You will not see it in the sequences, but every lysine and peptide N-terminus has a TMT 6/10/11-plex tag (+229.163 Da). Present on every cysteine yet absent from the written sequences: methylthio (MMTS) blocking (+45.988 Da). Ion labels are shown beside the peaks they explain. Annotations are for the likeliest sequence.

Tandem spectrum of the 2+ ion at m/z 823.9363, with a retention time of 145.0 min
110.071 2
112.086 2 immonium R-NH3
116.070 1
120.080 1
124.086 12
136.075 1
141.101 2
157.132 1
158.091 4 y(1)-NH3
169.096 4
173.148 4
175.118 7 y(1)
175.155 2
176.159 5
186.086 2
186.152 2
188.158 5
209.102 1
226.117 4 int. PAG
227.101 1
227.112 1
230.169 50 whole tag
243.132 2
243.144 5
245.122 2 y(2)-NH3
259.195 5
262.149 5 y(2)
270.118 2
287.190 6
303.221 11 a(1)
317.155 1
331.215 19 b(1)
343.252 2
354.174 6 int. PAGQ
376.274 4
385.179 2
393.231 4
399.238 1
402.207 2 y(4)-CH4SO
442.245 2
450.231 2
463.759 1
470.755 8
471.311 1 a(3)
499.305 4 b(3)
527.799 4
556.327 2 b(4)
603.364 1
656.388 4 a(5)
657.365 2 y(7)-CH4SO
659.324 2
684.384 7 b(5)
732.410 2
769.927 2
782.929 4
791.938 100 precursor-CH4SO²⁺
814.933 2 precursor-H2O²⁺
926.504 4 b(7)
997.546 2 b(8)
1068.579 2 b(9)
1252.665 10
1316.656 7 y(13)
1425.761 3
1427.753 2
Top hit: TPAGQLEAALGM(ox)SR
ID confidence: confident
Modified residues: oxidation on M12; Formula: C66[13C]4H120N19[15N]O23S; Calculated mass: 1645.8660 Da; Intensity explained: 66%; Measured neutral mass: 1645.858 Da

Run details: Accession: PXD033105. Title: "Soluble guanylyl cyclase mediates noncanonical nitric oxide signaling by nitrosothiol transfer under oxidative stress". Species in the dataset: Mus musculus and Rattus norvegicus. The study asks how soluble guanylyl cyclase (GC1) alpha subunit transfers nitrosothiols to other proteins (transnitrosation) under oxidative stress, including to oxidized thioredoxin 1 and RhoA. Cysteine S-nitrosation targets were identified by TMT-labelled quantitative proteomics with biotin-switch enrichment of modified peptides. The digestion used trypsin. Instrument of acquisition: Q Exactive HF.